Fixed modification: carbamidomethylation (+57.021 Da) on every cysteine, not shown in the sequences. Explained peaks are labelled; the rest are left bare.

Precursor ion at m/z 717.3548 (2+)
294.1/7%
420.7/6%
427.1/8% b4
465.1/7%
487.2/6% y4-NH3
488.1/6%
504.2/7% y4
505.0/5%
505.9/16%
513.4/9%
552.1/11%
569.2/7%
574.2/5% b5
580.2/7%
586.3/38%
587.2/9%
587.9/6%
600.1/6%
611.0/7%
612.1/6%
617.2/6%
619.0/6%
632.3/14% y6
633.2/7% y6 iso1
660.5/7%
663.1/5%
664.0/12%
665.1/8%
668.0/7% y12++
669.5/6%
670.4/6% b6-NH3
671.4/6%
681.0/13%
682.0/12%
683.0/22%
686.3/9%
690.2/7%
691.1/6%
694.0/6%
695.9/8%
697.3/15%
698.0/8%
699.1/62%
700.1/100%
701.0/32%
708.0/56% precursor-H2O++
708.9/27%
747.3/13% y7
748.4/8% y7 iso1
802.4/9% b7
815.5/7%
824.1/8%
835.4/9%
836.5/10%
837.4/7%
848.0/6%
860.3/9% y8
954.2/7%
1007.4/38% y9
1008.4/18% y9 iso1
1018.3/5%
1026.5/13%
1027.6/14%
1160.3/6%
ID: VNNVFIDGADDVR [secure]
Modifications: none
Formula: C61H96N18O22
Precursor error: +0.3 ppm
Intensity explained: 25%
Neutral mass: 1432.695 Da

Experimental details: Enzymatic digestion was performed using trypsin. Fragmentation by CID. Fragment masses are of low resolution, good to about 0.5 m/z.